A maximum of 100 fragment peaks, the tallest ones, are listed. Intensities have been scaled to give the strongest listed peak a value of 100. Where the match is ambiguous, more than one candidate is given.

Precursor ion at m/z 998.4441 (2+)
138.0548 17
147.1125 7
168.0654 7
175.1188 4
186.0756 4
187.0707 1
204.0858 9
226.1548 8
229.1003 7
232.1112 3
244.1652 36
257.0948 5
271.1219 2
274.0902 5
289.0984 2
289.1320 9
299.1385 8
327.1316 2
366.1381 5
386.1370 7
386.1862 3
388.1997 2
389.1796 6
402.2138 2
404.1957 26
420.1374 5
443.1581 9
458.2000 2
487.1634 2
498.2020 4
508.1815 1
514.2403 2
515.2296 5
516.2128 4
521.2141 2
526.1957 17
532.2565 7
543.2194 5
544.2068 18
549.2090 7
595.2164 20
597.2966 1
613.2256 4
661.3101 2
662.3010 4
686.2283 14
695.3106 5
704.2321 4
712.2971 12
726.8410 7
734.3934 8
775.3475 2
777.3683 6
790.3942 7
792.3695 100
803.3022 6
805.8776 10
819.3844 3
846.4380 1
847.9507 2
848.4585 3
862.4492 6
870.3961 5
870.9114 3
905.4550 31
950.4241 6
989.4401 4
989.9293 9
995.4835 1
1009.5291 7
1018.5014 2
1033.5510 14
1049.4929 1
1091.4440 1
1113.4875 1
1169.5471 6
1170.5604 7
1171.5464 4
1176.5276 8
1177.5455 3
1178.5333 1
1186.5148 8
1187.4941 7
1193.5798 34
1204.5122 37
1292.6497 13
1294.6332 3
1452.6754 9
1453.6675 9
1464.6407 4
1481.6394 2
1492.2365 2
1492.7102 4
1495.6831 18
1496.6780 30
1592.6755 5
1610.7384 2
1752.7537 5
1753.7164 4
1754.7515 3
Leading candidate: C(pyrocam)IEGTC(cam)VC(cam)KLPYQC(cam)PK
Estimated confidence: 75%
Observed mass: 1994.874 Da
Fragment annotation:
- 792.3695: y6
- 1204.5122: b10
- 244.1652: y2
- 1193.5798: y9
- 905.4550: y7
- 404.1957: y3
- 544.2068: b5
- 526.1957: b5-H2O
- 1033.5510: y8
- 686.2283: b6-H2O
- 1292.6497: y10
- 805.8776: y13^2
- 443.1581: b4
- 289.1320: int. C(cam)K
- 1453.6675: y11 M+1
- 1452.6754: y11
- 989.9293: p-NH3^2
- 1186.5148: b10-H2O
- 226.1548: y2-H2O
- 147.1125: y1
- 532.2565: y4
- 549.2090: int. PYQC(cam)
- 386.1370: b3
- 726.8410: y11^2
- 229.1003: a2
- 1187.4941: b10-NH3
- 389.1796: int. PYQ
- 777.3683: y12^2
- 803.3022: b7
- 870.3961: y14^2
- 1592.6755: b13
- 257.0948: b2
- 695.3106: y5
- 515.2296: y4-NH3
- 420.1374: int. C(cam)VC(cam)
- 989.4401: p-H2O^2
- 704.2321: b6
- 516.2128: a5
- 1464.6407: b12
- 386.1862: y3-H2O
- 289.0984: int. QC(cam)
- 775.3475: y6-NH3
- 402.2138: int. C(cam)KL
- 1610.7384: y13
- 388.1997: int. VC(cam)K
- 514.2403: y4-H2O
- 1091.4440: b9
- 187.0707: int. EG
- 597.2966: y9^2

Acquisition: Species sampled: Homo sapiens. The sample: material: depleted plasma; time: baseline; treatment: none (pre-treatment); clinical group: axial spondyloarthritis, responder. Protein digestion was performed with trypsin. Data were collected on Q Exactive HF.